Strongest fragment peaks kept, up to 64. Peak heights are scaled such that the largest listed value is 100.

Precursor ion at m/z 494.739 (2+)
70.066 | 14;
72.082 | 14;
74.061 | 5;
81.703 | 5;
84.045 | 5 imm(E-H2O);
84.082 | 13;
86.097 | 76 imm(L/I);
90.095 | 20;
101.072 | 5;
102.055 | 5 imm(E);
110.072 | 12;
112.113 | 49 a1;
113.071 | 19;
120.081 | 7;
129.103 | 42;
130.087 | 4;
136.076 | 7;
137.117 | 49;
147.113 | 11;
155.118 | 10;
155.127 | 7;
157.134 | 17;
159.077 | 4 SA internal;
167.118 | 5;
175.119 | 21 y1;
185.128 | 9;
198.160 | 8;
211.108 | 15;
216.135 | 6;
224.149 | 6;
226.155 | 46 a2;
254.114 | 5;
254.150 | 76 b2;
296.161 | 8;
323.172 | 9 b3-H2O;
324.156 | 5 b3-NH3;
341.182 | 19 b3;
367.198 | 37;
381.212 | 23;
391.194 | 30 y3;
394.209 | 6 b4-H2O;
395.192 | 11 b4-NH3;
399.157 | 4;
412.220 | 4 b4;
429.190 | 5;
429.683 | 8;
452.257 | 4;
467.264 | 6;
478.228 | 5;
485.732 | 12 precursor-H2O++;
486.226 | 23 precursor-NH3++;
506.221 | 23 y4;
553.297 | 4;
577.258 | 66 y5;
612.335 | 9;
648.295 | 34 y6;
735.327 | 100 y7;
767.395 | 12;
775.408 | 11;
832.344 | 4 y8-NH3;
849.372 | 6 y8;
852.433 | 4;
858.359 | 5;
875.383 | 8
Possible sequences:
#1 [Delta:H(2)C(2)]-INSAADSER, 85%
Modifications: an acetaldehyde adduct on the N-terminus
Monoisotopic mass: 987.4621 Da
Bond coverage: 7 of 8
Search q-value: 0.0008
Organism: Drosophila melanogaster
Observed mass: 987.463 Da

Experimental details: Sample source (organism): Drosophila melanogaster. Sample details: strain: S2R+; material: cells; silac mix: Hakai knockdown (heavy) vs lacZ control knockdown (light), forward. Proteolytic enzyme: trypsin. Mass spectrometer Q Exactive Plus, fragmentation HCD.